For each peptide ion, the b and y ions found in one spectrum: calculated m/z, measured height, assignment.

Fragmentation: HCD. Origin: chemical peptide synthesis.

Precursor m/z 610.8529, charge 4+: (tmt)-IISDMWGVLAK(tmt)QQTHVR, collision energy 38
-----
(175.119,11) y1
(274.187,2) y2
(343.254,10) b1
(399.574,1) y8 3+
(411.246,3) y3
(437.268,4) y9 3+
(456.338,8) b2
(512.294,7) y4
(543.370,5) b3
(563.338,15) y7 2+
(598.857,42) y8 2+
(640.353,5) y5
(655.399,64) y9 2+
(658.397,82) b4
(704.933,21) y10 2+
(733.444,100) y11 2+
(768.411,7) y6
(789.438,49) b5
(826.483,21) y12 2+
(892.004,2) y13 2+
(975.517,2) b6
(1032.539,15) b7
(1131.607,2) b8
(1196.706,2) y8
(1309.790,2) y9
-----

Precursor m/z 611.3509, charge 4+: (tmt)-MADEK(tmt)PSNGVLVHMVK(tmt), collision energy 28
-----
(303.696,2) y3 2+
(361.211,1) b1
(372.225,100) y4 2+
(376.276,33) y1
(421.760,17) y5 2+
(475.344,74) y2
(478.302,6) y6 2+
(517.291,25) b5 2+
(547.275,19) b3
(556.347,1) y8 2+
(589.695,6) y12 3+
(606.385,80) y3
(609.334,2) b7 2+
(613.006,94) b13 3+
(632.710,31) y13 3+
(656.686,32) b14 3+
(666.355,3) b8 2+
(676.317,2) b4
(689.709,11) b15 3+
(694.731,1) y15 3+
(694.866,23) b9 2+
(705.410,3) y11 2+
(743.444,31) y4
(744.400,45) b10 2+
(800.942,60) b11 2+
(842.512,5) y5
(850.476,72) b12 2+
(919.006,2) b13 2+
(955.596,2) y6
-----

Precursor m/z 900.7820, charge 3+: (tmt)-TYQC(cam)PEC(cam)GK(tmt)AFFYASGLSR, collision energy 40
-----
(175.119,100) y1
(262.151,19) y2
(331.218,96) b1
(375.235,8) y3
(432.257,19) y4
(494.281,68) b2
(519.289,27) y5
(590.326,33) y6
(622.340,91) b3
(753.389,30) y7
(766.925,12) y12 2+
(782.370,65) b4
(791.892,27) b9 2+
(827.410,29) b10 2+
(846.940,12) y13 2+
(900.457,73) y8
(900.944,31) b11 2+
(959.988,21) y15 2+
(974.479,15) b12 2+
(1008.466,18) b6
(1040.003,13) y16 2+
(1047.526,36) y9
(1118.563,46) y10
(1185.564,11) y18 2+
(1263.614,9) b18 2+
-----

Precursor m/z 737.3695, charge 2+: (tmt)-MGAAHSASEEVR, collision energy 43
-----
(175.119,100) y1
(274.187,99) y2
(361.211,34) b1
(392.702,47) b6 2+
(403.230,24) y3
(418.232,42) b2
(428.221,14) b7 2+
(471.737,12) b8 2+
(489.269,65) b3
(536.258,10) b9 2+
(560.306,94) b4
(600.779,4) b10 2+
(619.305,9) y5
(690.342,10) y6
(697.365,20) b5
(777.374,23) y7
(784.397,12) b6
(855.434,5) b7
(914.433,16) y8
(942.466,4) b8
(985.470,9) y9
(1056.507,4) y10
(1071.509,5) b9
(1113.528,14) y11
(1200.552,3) b10
-----

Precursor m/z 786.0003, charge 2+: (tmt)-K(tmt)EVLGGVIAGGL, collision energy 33
-----
(132.102,4) y1
(189.123,7) y2
(246.145,6) y3
(317.182,7) y4
(430.266,4) y5
(521.837,27) b6 2+
(571.371,100) b7 2+
(587.428,2) b1
(627.913,85) b8 2+
(663.431,55) b9 2+
(691.942,24) b10 2+
(716.471,2) b2
(720.453,15) b11 2+
(815.539,2) b3
(928.623,2) b4
(985.645,1) b5
(1042.666,3) b6
(1141.734,6) b7
(1254.819,3) b8
-----

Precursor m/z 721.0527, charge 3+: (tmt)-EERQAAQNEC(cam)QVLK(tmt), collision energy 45
-----
(322.682,16) b3 2+
(359.213,25) b1
(376.276,100) y1
(386.711,8) b4 2+
(422.230,9) b5 2+
(457.748,7) b6 2+
(488.255,21) b2
(489.360,85) y2
(521.778,16) b7 2+
(578.799,17) b8 2+
(588.428,29) y3
(643.320,16) b9 2+
(644.357,26) b3
(716.487,8) y4
(723.336,9) b10 2+
(772.415,5) b4
(787.365,3) b11 2+
(843.452,7) b5
(876.517,6) y5
(914.489,12) b6
(1005.560,2) y6
(1042.548,6) b7
(1156.591,5) b8
(1285.633,5) b9
-----

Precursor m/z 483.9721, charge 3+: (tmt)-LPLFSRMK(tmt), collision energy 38
-----
(254.162,1) y2 2+
(332.212,3) y3 2+
(343.254,85) b1
(375.728,5) y4 2+
(376.276,35) y1
(440.307,6) b2
(449.263,4) y5 2+
(472.300,18) b6 2+
(505.805,2) y6 2+
(507.316,40) y2
(537.820,3) b7 2+
(553.391,48) b3
(554.331,100) y7 2+
(700.460,10) b4
(787.492,3) b5
(897.518,1) y5
(1107.655,4) y7
-----

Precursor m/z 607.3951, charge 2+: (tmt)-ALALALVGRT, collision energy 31
-----
(120.066,5) y1
(276.167,3) y2
(301.207,58) b1
(333.188,11) y3
(414.291,35) b2
(432.257,7) y4
(485.328,41) b3
(545.341,11) y5
(547.866,88) b9 2+
(598.413,87) b4
(616.378,29) y6
(669.450,100) b5
(729.462,30) y7
(782.534,86) b6
(800.499,51) y8
(881.602,35) b7
(913.583,58) y9
(938.624,14) b8
-----

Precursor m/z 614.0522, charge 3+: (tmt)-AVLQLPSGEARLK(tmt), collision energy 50
-----
(301.207,81) b1
(358.753,9) y4 2+
(376.276,33) y1
(400.276,100) b2
(489.360,21) y2
(513.360,65) b3
(543.827,5) y8 2+
(600.369,3) y9 2+
(641.418,37) b4
(716.498,10) y4
(754.502,9) b5
(902.562,3) y6
(989.594,2) y7
(1086.647,21) y8
(1199.731,5) y9
(1327.790,4) y10
-----

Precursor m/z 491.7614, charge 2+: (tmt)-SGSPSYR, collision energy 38
-----
(175.119,100) y1
(317.202,13) b1
(338.182,13) y2
(374.224,13) b2
(461.256,53) b3
(522.267,12) y4
(645.341,77) b5
(666.321,14) y6
-----